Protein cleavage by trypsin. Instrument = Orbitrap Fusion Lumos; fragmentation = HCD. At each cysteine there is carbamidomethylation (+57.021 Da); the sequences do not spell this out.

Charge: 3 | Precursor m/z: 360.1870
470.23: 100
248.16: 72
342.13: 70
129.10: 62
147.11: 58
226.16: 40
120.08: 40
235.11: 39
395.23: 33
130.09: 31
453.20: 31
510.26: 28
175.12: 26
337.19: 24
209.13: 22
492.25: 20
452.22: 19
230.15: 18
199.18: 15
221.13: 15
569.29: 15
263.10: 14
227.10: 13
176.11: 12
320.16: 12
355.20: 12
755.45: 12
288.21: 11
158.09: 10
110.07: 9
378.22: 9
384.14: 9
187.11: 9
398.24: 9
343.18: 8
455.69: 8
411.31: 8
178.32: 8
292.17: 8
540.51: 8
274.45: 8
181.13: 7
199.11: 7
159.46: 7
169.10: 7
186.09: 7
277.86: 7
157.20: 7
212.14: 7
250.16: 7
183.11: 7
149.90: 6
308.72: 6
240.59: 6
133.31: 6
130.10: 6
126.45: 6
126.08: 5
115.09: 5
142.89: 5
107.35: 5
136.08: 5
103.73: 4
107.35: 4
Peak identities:
mz,ion
147.11,y1 +K
248.16,y2 +T
395.23,y3 +F
510.26,y4 +D
226.16,b2 +KP
355.20,b3 +E
470.23,b4 +D
569.29,b5 +V
129.10,y1-H2O
130.09,y1-NH3
230.15,y2-H2O
492.25,y4-H2O
209.13,b2-NH3
337.19,b3-H2O
169.10,b3-H2O++
452.22,b4-H2O
453.20,b4-NH3
227.10,b4-NH3++
235.11,internal DF-CO
263.10,internal DF
342.13,internal PED
120.08,Imm-F
Peptide call: KPEDVDFTK
Probability correct: 99%
PTMs: none
Molecular formula: C48H75N11O17
Calculated monoisotopic mass: 1077.5342 Da
Mass error: +4.6 ppm
Share of listed intensity explained: 69%
Cleavages seen: 7 of 8
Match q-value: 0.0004
Measured neutral mass: 1077.539 Da
Residues whose order the peaks leave open: K1-P2